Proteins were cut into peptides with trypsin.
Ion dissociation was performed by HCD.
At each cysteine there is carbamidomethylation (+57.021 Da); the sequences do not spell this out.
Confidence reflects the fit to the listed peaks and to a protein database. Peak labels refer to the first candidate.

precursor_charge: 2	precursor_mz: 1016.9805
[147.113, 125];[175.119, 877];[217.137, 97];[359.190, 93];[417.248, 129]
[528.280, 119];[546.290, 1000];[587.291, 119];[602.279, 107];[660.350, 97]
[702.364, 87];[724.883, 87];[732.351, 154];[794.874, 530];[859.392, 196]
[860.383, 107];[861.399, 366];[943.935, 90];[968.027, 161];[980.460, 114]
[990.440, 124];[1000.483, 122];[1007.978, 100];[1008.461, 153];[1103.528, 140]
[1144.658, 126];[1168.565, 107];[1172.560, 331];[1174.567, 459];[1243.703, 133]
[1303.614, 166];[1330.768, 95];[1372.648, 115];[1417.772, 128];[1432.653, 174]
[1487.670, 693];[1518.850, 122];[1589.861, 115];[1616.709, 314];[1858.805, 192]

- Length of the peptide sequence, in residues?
  Peptide length = 17 residues.

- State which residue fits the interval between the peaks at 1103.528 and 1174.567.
  The residue matching the gap of 71.039 is alanine (A), residue mass 71.037.

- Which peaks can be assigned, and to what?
  175.119 [y1 +R], 417.248 [y3 +LE], 546.290 [y4 +E], 732.351 [y6 +AD], 861.399 [y7 +E], 990.440 [y8 +E], 1103.528 [y9 +L], 1174.567 [y10 +A], 1303.614 [y11 +E], 1432.653 [y12 +E], 794.874 [y13^2 +R], 859.392 [b7], 1172.560 [b10 +ALE], 1372.648 [b12 +EA], 1487.670 [b13 +D], 1616.709 [b14 +E], 1858.805 [b16 +LE], 528.280 [y4-H2O], 217.137 [a2], 1007.978 [p-H2O^2], 1008.461 [p-NH3^2]

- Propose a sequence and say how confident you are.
  MLAEREEALEEADELER (confidence 99%)

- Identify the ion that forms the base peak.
  Ion: y4. m/z: 546.290. Corresponds to the last 4 residues (ELER), charge 1+.

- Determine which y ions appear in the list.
  y1, y3, y4, y6, y7, y8, y9, y10, y11, y12 and y13.

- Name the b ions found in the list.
  b7, b10, b12, b13, b14 and b16.

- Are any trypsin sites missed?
  1: after R5.